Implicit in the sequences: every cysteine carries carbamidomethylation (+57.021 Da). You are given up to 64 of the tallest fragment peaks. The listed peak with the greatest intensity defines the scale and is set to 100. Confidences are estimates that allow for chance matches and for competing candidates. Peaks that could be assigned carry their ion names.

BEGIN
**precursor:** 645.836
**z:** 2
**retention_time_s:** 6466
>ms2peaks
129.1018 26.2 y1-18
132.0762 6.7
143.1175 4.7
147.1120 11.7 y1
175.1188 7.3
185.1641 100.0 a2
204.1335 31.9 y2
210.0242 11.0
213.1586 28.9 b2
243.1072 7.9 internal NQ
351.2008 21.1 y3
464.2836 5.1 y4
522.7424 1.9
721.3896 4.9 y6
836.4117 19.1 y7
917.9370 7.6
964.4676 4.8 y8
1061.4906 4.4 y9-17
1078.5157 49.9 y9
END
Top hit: VINQDEQLFGK
Estimated probability: 0.99
Molecular formula: C57H91N15O19
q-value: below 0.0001
Protein's organism: Pseudomonas putida
Residues whose order the peaks leave open: V1-I2, E6-Q7

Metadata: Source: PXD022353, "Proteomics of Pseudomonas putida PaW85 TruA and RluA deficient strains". Sample species: Pseudomonas putida KT2440. Sample details: strain: PaW85 (KT2440 isogenic); material: whole cells; genotype: rluA deletion; medium: M9 glucose + casamino acids; time: mid-log phase. Proteins were digested with trypsin. The instrument used was LTQ Orbitrap XL.